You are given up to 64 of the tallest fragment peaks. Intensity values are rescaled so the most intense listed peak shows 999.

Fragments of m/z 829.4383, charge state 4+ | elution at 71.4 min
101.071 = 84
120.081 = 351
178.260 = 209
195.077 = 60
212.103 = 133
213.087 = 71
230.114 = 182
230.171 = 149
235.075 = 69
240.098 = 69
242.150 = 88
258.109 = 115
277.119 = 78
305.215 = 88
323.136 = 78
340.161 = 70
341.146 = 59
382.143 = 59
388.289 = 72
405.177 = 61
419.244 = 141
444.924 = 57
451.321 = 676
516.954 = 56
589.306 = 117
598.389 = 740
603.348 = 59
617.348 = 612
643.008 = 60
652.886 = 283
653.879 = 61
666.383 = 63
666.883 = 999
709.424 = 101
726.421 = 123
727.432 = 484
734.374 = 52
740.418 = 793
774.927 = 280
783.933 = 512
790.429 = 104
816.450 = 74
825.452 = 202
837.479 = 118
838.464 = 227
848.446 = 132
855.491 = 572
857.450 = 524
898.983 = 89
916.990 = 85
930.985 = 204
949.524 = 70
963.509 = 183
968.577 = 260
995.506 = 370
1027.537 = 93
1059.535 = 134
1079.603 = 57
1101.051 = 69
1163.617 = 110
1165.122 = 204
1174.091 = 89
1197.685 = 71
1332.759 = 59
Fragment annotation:
  101.07 imm Q
  120.08 imm F
  212.10 internal QT-H2O
  230.11 internal QT
  235.08 internal SM[Oxidation]
  240.10 internal EQ-H2O
  242.15 internal QI
  258.11 internal EQ
  277.12 internal FE
  305.22 tag ion
  382.14 internal FSM[Oxidation]
  405.18 internal FEQ
  419.24 y4-H2O^2+
  444.92 b10^3+
  451.32 y1
  598.39 y2
  617.35 b9^2+
  666.88 b10^2+
  709.42 y3-H2O
  727.43 y3
  740.42 b11^2+
  774.93 b12-H2O^2+
  783.93 b12^2+
  837.48 y4-H2O
  838.46 y4-NH3
  848.45 b13-H2O^2+
  855.49 y4
  857.45 b13^2+
  930.99 b14^2+
  968.58 y5
  995.51 b15^2+
  1059.54 b16^2+
  1079.60 y6-NH3
  1101.05 b17-H2O^2+
  1174.09 b18^2+
  1197.69 y7
  1332.76 b10
Candidate sequences: {"K[TMTpro]RIEGGSSNVFSM[Oxidation]FEQTQIQEFK[TMTpro]": "70%", "[TMTpro]-KRIEGGSSNVFSM[Oxidation]FEQTQIQEFK[TMTpro]": "25%"}
Positional isomers that this scan does not fully resolve.
Precursor neutral mass: 3313.724 Da

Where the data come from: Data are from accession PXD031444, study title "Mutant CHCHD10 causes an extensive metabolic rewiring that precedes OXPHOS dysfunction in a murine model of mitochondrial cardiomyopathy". Taxonomy: Mus musculus. The digesting enzyme was trypsin. Which instrument and fragmentation? Orbitrap Fusion Lumos and HCD.